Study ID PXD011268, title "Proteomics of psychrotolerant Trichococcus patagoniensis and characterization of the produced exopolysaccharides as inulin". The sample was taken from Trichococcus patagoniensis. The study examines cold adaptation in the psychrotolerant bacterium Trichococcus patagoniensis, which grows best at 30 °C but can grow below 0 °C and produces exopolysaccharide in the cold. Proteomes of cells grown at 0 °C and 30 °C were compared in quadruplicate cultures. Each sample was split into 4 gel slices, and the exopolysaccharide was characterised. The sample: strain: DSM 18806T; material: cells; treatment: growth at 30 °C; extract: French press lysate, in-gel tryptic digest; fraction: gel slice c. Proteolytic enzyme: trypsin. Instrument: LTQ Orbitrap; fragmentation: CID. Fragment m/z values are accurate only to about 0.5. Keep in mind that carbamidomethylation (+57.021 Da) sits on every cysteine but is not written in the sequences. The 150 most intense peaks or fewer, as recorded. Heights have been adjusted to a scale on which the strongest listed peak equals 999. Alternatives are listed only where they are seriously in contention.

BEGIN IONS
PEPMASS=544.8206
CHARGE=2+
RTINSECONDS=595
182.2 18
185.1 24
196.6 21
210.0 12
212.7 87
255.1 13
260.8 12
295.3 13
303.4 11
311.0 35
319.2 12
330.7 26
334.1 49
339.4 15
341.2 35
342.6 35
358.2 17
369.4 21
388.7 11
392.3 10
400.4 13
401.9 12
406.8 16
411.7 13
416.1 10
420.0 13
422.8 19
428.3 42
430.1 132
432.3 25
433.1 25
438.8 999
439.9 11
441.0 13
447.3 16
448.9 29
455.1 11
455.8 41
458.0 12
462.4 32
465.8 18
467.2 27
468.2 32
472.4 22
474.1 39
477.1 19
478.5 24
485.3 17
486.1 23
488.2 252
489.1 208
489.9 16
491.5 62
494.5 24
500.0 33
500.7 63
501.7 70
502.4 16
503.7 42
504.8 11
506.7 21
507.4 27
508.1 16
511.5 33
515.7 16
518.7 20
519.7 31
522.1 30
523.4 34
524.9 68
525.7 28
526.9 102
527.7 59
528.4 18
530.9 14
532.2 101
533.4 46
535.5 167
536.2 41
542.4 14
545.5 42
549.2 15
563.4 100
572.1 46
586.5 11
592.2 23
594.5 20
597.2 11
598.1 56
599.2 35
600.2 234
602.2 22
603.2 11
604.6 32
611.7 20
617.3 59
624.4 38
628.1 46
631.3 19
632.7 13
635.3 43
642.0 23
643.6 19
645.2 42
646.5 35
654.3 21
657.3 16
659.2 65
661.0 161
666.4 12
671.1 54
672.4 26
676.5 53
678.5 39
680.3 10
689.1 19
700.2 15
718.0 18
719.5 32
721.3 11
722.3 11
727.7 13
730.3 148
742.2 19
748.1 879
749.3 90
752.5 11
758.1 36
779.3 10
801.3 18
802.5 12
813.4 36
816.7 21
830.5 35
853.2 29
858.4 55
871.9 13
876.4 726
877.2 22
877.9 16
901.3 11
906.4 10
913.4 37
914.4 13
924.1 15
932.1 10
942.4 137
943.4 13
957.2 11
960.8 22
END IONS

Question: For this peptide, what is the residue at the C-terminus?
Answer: K (lysine).

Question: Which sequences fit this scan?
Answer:
1. IVKSGDASLAK (prob. 0.99)

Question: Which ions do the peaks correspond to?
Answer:
| m/z | ion |
|---|---|
| 212.7 | b2 |
| 341.2 | b3 |
| 438.8 | y9^2+ |
| 467.2 | b5-18 |
| 488.2 | y10^2+ |
| 535.5 | prec-18^2+ |
| 600.2 | b6 |
| 661.0 | y7 |
| 671.1 | b7 |
| 730.3 | y8-18 or a8 |
| 748.1 | y8 |
| 749.3 | y8 13C |
| 758.1 | b8 |
| 858.4 | y9-18 |
| 876.4 | y9 |
| 877.2 | y9 13C |
| 942.4 | b10 |
| 943.4 | b10 13C |

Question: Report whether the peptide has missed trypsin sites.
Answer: 1, C-terminal to K3.

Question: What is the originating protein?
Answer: Iron-regulated ABC transporter ATPase subunit SufC (C8U37_1126, A0A2T5IIU6), residues 224 to 234.

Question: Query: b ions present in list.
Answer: b2, b3, b6, b7, b8 and b10.